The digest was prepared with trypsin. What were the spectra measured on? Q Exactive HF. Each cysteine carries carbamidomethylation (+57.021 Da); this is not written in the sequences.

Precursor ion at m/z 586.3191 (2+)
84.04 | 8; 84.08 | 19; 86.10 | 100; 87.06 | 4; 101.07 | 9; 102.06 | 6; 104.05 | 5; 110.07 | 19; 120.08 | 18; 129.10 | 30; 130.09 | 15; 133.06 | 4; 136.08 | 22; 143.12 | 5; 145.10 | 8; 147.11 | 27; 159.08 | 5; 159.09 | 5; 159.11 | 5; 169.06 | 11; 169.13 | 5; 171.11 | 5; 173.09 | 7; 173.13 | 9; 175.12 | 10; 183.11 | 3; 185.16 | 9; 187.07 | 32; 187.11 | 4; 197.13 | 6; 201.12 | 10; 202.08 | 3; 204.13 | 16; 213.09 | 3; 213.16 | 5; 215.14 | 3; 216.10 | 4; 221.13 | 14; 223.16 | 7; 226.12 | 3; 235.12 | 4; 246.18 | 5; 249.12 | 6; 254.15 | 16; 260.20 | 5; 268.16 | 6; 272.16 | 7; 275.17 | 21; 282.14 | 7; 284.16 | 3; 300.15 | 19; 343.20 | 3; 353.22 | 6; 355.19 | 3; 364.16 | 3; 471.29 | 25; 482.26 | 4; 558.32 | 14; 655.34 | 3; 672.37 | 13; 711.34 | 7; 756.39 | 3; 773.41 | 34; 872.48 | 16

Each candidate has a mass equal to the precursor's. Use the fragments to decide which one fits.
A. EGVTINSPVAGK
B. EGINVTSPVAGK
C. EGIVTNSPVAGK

Candidate C.

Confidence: confident, 99%
Peak labels:
- 147.11: y1 +K
- 204.13: y2 +G
- 275.17: y3 +A
- 471.29: y5 +PV
- 558.32: y6 +S
- 672.37: y7 +N
- 773.41: y8 +T
- 872.48: y9 +V
- 187.07: b2 +EG
- 300.15: b3 +I
- 129.10: y1-H2O
- 130.09: y1-NH3
- 187.11: y2-NH3
- 655.34: y7-NH3
- 756.39: y8-NH3
- 169.06: b2-H2O
- 282.14: b3-H2O
- 482.26: b5-H2O
- 102.06: a1
- 159.08: a2
- 272.16: a3
- 143.12: internal GI-CO
- 169.13: internal PV-CO
- 171.11: internal GI
- 173.13: internal VT-CO
- 183.11: internal VT-H2O
- 185.16: internal IV-CO
- 197.13: internal PV
- 201.12: internal VT
- 202.08: internal NS
- 213.16: internal IV
- 216.10: internal TN
- 268.16: internal PVA
- 284.16: internal SPV
- 355.19: internal SPVA
- 84.04: imm E-H2O
- 84.08: imm K-NH3
- 86.10: imm L/I
- 87.06: imm N